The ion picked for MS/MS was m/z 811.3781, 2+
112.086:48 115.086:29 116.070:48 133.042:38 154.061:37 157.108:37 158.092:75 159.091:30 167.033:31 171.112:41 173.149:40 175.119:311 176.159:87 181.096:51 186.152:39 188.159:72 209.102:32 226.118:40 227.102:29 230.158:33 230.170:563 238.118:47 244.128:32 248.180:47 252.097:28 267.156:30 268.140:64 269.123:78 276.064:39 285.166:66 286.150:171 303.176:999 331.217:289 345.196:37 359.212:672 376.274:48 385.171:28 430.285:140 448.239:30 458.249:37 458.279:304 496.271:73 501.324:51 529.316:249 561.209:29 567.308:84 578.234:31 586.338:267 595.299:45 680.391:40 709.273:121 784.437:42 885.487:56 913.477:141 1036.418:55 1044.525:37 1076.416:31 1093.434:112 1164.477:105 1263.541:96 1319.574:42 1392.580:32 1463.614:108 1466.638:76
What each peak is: 303.18 [y2], 359.21 [b1], 230.17 [tag ion], 175.12 [y1], 458.28 [b2], 331.22 [a1], 586.34 [b4], 529.32 [b3], 286.15 [y2-NH3], 913.48 [b7], 430.29 [a2], 709.27 [y5], 1093.43 [y9], 1164.48 [y10], 1263.54 [y11], 158.09 [y1-NH3], 285.17 [y2-H2O], 885.49 [a7], 1036.42 [y8], 501.32 [a3], 112.09 [imm. R-NH3], 784.44 [b6], 1319.57 [b10], 171.11 [internal VA], 226.12 [internal AGP], 276.06 [internal C[Carbamidomethyl]D], 133.04 [imm. C(cam)], 157.11 [y1-H2O], 1044.53 [b8], 1076.42 [y9-NH3], 578.23 [y4], 561.21 [y4-NH3], 385.17 [internal GPTE]
Call: [TMT6plex]-EVAGPTEMC[Carbamidomethyl]DQR
Est. probability: 0.99
Alternatives: none found
Formula: C62[13C]4H109N18[15N]O24S2
Theoretical neutral mass: 1620.7439 Da
Backbone bonds with an ion: 9 of 11
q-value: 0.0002
Protein: Utrophin (UTRN, P46939)
Position in protein: 2978-2989
Observed mass: 1620.742 Da

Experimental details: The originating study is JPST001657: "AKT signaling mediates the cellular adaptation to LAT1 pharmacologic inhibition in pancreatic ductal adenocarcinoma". Sampled organism(s): Homo sapiens. The study asks how pancreatic cancer cells adapt to pharmacologic inhibition of the amino acid transporter LAT1. MIA PaCa-2 cells were treated with the LAT1 inhibitor JPH203, and a second experiment combined it with the AKT inhibitor MK-2206. Each experiment is one TMT-multiplexed set: the phosphoproteomics set was enriched by IMAC and run as several fractions, and the combination set was run as two runs. Experimental condition: strain: MIA PaCa-2; material: cells. Digest: trypsin. Instrument: Q Exactive.